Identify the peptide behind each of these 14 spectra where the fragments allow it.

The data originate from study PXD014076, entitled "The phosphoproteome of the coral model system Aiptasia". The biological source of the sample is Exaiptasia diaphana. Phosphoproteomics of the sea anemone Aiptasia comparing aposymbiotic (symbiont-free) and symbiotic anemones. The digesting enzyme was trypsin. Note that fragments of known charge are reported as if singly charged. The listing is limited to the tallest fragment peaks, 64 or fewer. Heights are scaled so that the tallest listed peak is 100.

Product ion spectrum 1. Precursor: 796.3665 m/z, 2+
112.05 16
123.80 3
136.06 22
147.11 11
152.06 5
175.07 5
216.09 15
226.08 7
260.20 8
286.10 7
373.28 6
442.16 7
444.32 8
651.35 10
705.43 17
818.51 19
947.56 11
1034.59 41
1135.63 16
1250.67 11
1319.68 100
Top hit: SSS(ph)DTSEINFALLK
Certainty: 80%
Alternatives: SS(ph)SDTSEINFALLK (10%); S(ph)SSDTSEINFALLK (10%)
The fragments leave the site open.
Observed mass: 1590.718 Da
Fragment ions, taking the likeliest candidate: y_1 at 147.11, b_2 at 175.07, y_2 at 260.20, y_3 at 373.28, y_4 at 444.32, y_6 at 705.43, y_7 at 818.51, y_8 at 947.56, y_9 at 1034.59, y_10 at 1135.63, y_11 at 1250.67, y_12-H3PO4 at 1319.68

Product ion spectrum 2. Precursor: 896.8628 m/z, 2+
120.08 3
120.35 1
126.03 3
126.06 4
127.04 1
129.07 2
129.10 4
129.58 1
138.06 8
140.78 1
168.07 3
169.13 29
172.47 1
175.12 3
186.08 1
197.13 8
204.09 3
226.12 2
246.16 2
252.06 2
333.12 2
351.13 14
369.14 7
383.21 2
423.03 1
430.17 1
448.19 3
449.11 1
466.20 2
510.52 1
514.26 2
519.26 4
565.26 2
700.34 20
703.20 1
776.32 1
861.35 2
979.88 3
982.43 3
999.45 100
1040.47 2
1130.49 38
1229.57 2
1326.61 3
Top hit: (pyro)-QTSS(ph)PVMPSDWMHAR
Certainty: 70%
Alternatives: (pyro)-QT(ph)SSPVMPSDWMHAR (15%); (pyro)-QTS(ph)SPVMPSDWMHAR (10%)
The fragments leave the site open.
Observed mass: 1791.711 Da
Fragment ions, taking the likeliest candidate: internal-PV-CO at 169.13, y_1 at 175.12, internal-PV at 197.13, y_2 at 246.16, b_4-H3PO4 at 369.14, y_3 at 383.21, b_4-H2O at 449.11, b_5-H3PO4 at 466.20, y_4 at 514.26, b_6-H3PO4 at 565.26, y_5 at 700.34, y_8-NH3 at 982.43, y_8 at 999.45, y_9 at 1130.49, y_11 at 1326.61

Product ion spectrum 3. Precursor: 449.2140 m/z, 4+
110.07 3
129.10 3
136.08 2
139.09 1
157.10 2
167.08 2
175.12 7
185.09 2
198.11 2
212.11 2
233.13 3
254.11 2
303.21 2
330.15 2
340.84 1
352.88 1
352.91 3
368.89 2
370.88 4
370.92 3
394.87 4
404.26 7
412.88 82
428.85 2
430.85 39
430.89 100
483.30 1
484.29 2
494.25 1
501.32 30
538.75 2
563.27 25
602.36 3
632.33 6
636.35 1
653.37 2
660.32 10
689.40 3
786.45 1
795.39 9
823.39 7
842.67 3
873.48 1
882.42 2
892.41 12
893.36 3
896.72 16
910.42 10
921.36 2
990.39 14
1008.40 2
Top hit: HREAS(ph)PYSPSTPTKR
Certainty: 99%
Modified residues: phosphorylation on S5; Theoretical neutral mass: 1792.8258 Da; Backbone bonds with an ion: 10 of 14; Observed mass: 1792.827 Da
Fragment ions: immonium H at 110.07, immonium Y at 136.08, y_1 at 175.12, b_3++ at 212.11, y_2 at 303.21, y_3 at 404.26, y_4-H2O at 483.30, y_4-NH3 at 484.29, b_4 at 494.25, y_4 at 501.32, b_5-H3PO4 at 563.27, y_5 at 602.36, b_6-H3PO4 at 660.32, y_6 at 689.40, y_7 at 786.45, b_7-H3PO4 at 823.39, y_8 at 873.48, a_7 at 893.36, b_8-H3PO4 at 910.42, b_7 at 921.36, b_8-H2O at 990.39, b_8 at 1008.40

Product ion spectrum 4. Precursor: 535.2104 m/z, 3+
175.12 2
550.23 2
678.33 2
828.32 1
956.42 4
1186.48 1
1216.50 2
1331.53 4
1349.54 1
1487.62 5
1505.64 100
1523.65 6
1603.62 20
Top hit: YRDDYDRYS(ph)DR
Certainty: 90%
Modified residues: phosphorylation on S9; Theoretical neutral mass: 1602.6100 Da; Backbone bonds with an ion: 3 of 10; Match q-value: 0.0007; Observed mass: 1602.609 Da
Fragment ions: y_1 at 175.12, b_4 at 550.23, y_5-H3PO4 at 678.33, b_6 at 828.32, y_7-H3PO4 at 956.42, y_9-H3PO4 at 1186.48, b_9-H3PO4 at 1216.50, b_10-H3PO4 at 1331.53, prec at 1603.62

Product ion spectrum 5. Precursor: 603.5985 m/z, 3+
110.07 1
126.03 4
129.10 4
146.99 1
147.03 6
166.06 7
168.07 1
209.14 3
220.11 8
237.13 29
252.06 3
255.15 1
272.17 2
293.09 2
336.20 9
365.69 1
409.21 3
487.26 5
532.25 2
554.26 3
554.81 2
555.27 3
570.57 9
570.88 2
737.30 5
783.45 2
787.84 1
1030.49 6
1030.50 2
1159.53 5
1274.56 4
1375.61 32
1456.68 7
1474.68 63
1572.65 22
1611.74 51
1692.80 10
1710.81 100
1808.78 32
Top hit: VHVTDESGS(ph)SKDTNPR
Certainty: 50%
Alternatives: VHVTDES(ph)GSSKDTNPR (40%); VHVTDESGSS(ph)KDTNPR (10%)
The fragments leave the site open.
Observed mass: 1807.774 Da
Fragment ions, taking the likeliest candidate: immonium H at 110.07, a_2 at 209.14, b_2 at 237.13, y_2-NH3 at 255.15, y_2 at 272.17, b_3 at 336.20, y_6++ at 365.69, y_7++ at 409.21, y_4 at 487.26, y_15+++ at 570.57, y_13++ at 737.30, y_10-H3PO4 at 1030.49, y_11-H3PO4 at 1159.53, y_12-H3PO4 at 1274.56, y_13-H3PO4 at 1375.61, y_14-H3PO4 at 1474.68, y_14 at 1572.65, y_15-H3PO4 at 1611.74, prec at 1808.78

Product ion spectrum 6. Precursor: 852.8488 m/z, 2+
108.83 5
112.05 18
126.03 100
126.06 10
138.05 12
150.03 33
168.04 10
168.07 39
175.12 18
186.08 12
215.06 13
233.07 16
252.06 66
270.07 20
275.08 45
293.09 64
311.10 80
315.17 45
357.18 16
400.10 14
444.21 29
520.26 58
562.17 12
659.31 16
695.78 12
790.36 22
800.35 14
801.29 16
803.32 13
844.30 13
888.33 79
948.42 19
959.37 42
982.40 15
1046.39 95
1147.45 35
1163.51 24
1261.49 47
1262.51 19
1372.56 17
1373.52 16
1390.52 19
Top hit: SNIENTSASNS(ph)PTM(ox)R
Certainty: 98%
Modified residues: phosphorylation on S11 and oxidation on M14; Theoretical neutral mass: 1703.6822 Da; Backbone bonds with an ion: 9 of 14; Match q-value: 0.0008; Observed mass: 1703.683 Da
Fragment ions: y_1 at 175.12, b_3 at 315.17, internal-NIE at 357.18, b_4 at 444.21, y_4 at 520.26, b_6 at 659.31, y_12++ at 695.78, y_7-H3PO4 at 790.36, b_8-NH3 at 800.35, y_6 at 801.29, y_7 at 888.33, y_9-H3PO4 at 948.42, y_8 at 959.37, y_9-CH4SO at 982.40, y_9 at 1046.39, y_10 at 1147.45, y_11-H3PO4 at 1163.51, y_11 at 1261.49, y_12-NH3 at 1373.52, y_12 at 1390.52

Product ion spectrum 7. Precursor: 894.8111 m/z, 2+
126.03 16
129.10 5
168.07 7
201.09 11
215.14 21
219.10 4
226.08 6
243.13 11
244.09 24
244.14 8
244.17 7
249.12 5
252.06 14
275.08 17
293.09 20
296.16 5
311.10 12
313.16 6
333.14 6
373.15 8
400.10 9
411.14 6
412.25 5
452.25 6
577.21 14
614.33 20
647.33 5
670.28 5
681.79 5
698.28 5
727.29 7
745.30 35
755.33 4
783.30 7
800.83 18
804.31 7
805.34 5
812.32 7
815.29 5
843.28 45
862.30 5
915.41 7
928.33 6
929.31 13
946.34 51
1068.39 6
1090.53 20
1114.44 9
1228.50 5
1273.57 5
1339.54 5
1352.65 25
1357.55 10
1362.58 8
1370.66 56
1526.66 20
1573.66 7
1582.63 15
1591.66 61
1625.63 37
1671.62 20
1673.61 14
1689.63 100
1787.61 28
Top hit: SRS(ph)PS(ph)PAPQNNEDDD
Certainty: 80%
Alternatives: S(ph)RSPS(ph)PAPQNNEDDD (5%)
The fragments leave the site open.
Observed mass: 1787.608 Da
Fragment ions, taking the likeliest candidate: b_2 at 244.14, b_3-H3PO4 at 313.16, b_7-H3PO4++ at 373.15, b_3 at 411.14, b_5-H3PO4 at 577.21, internal-PQNNED at 698.28, b_7-H3PO4 at 745.30, a_7 at 815.29, b_7 at 843.28, y_8-H2O at 928.33, y_8-NH3 at 929.31, y_8 at 946.34, b_9 at 1068.39

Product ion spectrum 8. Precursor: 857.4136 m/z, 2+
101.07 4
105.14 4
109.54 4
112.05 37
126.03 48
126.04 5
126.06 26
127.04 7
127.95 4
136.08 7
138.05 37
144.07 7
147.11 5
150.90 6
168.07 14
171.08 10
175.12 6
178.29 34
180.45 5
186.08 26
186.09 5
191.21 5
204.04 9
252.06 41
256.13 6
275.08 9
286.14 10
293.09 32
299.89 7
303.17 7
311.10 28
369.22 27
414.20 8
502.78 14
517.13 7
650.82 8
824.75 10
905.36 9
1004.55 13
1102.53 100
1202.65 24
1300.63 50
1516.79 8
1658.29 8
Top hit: GDLQPTPPVSVSS(ph)PPR
Certainty: 60%
Alternatives: GDLQPTPPVSVS(ph)SPPR (15%); GDLQPTPPVS(ph)VSSPPR (10%)
The fragments leave the site open.
Observed mass: 1712.813 Da
Fragment ions, taking the likeliest candidate: immonium Q at 101.07, y_1 at 175.12, b_3 at 286.14, y_3 at 369.22, b_4 at 414.20, y_10-H3PO4++ at 502.78, y_12++ at 650.82, y_10-H3PO4 at 1004.55, y_10 at 1102.53, y_12-H3PO4 at 1202.65, y_12 at 1300.63

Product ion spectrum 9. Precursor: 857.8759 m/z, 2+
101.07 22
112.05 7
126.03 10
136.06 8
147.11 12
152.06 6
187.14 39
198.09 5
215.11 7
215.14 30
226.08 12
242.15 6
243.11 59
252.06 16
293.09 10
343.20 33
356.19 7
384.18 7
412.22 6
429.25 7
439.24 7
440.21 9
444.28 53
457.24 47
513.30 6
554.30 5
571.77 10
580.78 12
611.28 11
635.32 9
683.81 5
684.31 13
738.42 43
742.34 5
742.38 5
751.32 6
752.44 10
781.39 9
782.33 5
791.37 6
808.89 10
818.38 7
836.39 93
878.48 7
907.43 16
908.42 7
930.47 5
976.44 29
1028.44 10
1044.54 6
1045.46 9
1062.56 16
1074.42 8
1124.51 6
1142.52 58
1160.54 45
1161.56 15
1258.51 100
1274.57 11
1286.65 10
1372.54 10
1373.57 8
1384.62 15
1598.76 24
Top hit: TLQNPSS(ph)APQS(ph)PSLK
Certainty: 98%
Modified residues: phosphorylation on S7 and phosphorylation on S11; Theoretical neutral mass: 1713.7376 Da; Backbone bonds with an ion: 10 of 14; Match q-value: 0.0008; Observed mass: 1713.737 Da
Fragment ions: immonium Q at 101.07, y_1 at 147.11, a_2 at 187.14, internal-QN-CO at 215.11, b_2 at 215.14, internal-LQ at 242.15, internal-QN at 243.11, b_3 at 343.20, internal-LQN at 356.19, a_4 at 429.25, b_4-NH3 at 440.21, y_4 at 444.28, b_4 at 457.24, y_5-H3PO4 at 513.30, b_5 at 554.30, y_11-H3PO4++ at 580.78, y_5 at 611.28, y_7-H3PO4 at 738.42, b_8-H3PO4 at 781.39, prec-H3PO4++ at 808.89, y_7-H2O at 818.38, y_7 at 836.39, y_8 at 907.43, y_9-H3PO4 at 976.44, y_9 at 1074.42, y_11-H3PO4 at 1160.54, y_11 at 1258.51, y_12-H3PO4 at 1274.57, y_12 at 1372.54

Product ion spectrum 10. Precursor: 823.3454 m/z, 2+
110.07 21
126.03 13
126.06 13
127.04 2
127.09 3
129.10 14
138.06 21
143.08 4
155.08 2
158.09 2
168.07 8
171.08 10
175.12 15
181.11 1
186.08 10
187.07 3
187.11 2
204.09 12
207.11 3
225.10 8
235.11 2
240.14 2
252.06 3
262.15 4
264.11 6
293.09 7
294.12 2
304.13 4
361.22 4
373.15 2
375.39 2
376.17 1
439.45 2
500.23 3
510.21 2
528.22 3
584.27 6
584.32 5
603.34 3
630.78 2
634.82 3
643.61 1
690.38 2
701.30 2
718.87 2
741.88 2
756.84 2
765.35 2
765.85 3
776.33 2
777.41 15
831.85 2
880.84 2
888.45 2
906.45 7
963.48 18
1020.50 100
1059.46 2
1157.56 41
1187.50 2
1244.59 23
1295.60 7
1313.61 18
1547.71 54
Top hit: SFS(ph)SHGGESSLEVSR
Certainty: 75%
Alternatives: S(ph)FSSHGGESSLEVSR (15%); SFSS(ph)HGGESSLEVSR (5%)
The fragments leave the site open.
Observed mass: 1644.676 Da
Fragment ions, taking the likeliest candidate: immonium H at 110.07, y_1-NH3 at 158.09, y_1 at 175.12, internal-GE at 187.07, internal-VS at 187.11, a_2 at 207.11, internal-SH at 225.10, b_2 at 235.11, y_2 at 262.15, b_3-H3PO4 at 304.13, y_3 at 361.22, b_5-H3PO4 at 528.22, y_5 at 603.34, y_6 at 690.38, y_7 at 777.41, y_8-H2O at 888.45, y_8 at 906.45, y_9 at 963.48, y_10 at 1020.50, y_11 at 1157.56, b_12-H3PO4 at 1187.50, y_12 at 1244.59, y_13-H3PO4 at 1313.61

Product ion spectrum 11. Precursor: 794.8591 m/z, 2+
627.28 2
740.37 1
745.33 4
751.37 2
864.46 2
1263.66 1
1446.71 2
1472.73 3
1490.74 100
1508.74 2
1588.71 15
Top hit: TGS(ph)RQDIPQYSTR
Certainty: 60%
Alternatives: T(ph)GSRQDIPQYSTR (30%)
The fragments leave the site open.
Observed mass: 1587.704 Da
Fragment ions, taking the likeliest candidate: b_6-H3PO4 at 627.28, b_7-H3PO4 at 740.37, y_6 at 751.37, y_7 at 864.46, y_10 at 1263.66, prec at 1588.71

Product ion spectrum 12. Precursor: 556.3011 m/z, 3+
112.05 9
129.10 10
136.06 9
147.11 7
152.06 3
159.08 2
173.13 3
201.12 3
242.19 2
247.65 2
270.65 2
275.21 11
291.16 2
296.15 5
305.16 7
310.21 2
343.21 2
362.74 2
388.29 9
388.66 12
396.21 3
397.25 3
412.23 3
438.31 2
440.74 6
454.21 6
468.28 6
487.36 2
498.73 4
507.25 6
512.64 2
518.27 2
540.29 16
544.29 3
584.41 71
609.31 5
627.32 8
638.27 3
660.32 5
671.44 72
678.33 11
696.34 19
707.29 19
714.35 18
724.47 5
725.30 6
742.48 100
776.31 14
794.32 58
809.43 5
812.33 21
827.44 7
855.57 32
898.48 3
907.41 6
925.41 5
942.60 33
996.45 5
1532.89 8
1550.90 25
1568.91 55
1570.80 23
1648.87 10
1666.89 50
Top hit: RVSS(ph)QSSLASPVLKK
Certainty: 95%
Modified residues: phosphorylation on S4; Theoretical neutral mass: 1665.8815 Da; Backbone bonds with an ion: 11 of 14; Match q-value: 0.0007; Observed mass: 1665.881 Da
Fragment ions: y_1-H2O at 129.10, y_1 at 147.11, internal-AS at 159.08, internal-SL-CO at 173.13, internal-SL at 201.12, internal-LK at 242.19, b_5-H3PO4++ at 270.65, y_2 at 275.21, internal-PVL at 310.21, b_3 at 343.21, y_7-H2O++ at 362.74, y_3 at 388.29, internal-SPVL at 397.25, b_4-H3PO4 at 412.23, internal-PVLK at 438.31, b_8-H2O++ at 454.21, y_4 at 487.36, b_9++ at 498.73, b_5-H3PO4 at 540.29, y_5 at 584.41, b_6-H3PO4 at 627.32, b_5 at 638.27, y_6 at 671.44, b_6-H2O at 707.29, b_7-H3PO4 at 714.35, y_7-H2O at 724.47, b_6 at 725.30, y_7 at 742.48, b_7-H2O at 794.32, b_7 at 812.33, b_8-H3PO4 at 827.44, y_8 at 855.57, b_9-H3PO4 at 898.48, b_8-H2O at 907.41, b_8 at 925.41, y_9 at 942.60, b_9 at 996.45, prec at 1666.89

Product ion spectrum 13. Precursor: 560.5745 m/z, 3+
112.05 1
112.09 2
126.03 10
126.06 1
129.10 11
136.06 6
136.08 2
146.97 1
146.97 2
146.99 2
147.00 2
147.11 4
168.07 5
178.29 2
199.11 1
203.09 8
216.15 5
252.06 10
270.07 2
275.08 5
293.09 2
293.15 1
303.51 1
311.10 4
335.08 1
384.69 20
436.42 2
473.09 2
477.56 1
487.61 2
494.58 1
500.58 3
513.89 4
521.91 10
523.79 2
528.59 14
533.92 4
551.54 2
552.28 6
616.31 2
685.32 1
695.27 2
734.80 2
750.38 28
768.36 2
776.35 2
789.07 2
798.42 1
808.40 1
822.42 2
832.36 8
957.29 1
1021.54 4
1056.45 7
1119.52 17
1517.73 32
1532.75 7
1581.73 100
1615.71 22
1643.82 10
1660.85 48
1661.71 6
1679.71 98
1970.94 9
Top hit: SDRKES(ph)M(ox)PTSFGGGK
Certainty: 85%
Alternatives: S(ph)DRKESM(ox)PTSFGGGK (5%)
The fragments leave the site open.
Modified residues: phosphorylation on S6 and oxidation on M7; Theoretical neutral mass: 1678.7022 Da; Backbone bonds with an ion: 4 of 14; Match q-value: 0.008; Observed mass: 1678.702 Da
Fragment ions, taking the likeliest candidate: immonium R-NH3 at 112.09, y_1-H2O at 129.10, y_1 at 147.11, y_6 at 552.28, b_5 at 616.31, b_6-H3PO4 at 685.32, y_8 at 750.38, b_7-H3PO4 at 832.36, prec at 1679.71

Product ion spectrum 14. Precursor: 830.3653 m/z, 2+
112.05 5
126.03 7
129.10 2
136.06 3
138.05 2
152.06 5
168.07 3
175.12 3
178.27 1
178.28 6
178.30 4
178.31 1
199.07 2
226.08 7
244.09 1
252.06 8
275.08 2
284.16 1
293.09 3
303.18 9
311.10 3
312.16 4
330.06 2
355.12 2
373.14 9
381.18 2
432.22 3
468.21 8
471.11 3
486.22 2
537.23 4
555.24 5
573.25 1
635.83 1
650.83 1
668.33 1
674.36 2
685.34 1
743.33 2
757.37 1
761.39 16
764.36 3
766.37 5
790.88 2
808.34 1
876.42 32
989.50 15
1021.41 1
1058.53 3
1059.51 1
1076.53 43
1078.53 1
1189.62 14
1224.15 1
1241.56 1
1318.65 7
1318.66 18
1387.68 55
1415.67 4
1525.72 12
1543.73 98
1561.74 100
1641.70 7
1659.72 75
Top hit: SSS(ph)ELSIDSNKEQR
Certainty: 65%
Alternatives: S(ph)SSELSIDSNKEQR (30%)
The fragments leave the site open.
Observed mass: 1658.716 Da
Fragment ions, taking the likeliest candidate: y_1 at 175.12, b_3-H3PO4 at 244.09, y_2 at 303.18, b_4-H3PO4 at 373.14, y_3 at 432.22, b_4 at 471.11, b_5-H3PO4 at 486.22, b_6-H3PO4 at 573.25, y_11-H2O++ at 650.83, y_5 at 674.36, y_12++ at 743.33, y_6 at 761.39, y_7 at 876.42, y_8 at 989.50, y_9-H2O at 1058.53, y_9-NH3 at 1059.51, y_9 at 1076.53, y_10 at 1189.62, y_11 at 1318.66, y_12-H3PO4 at 1387.68, prec at 1659.72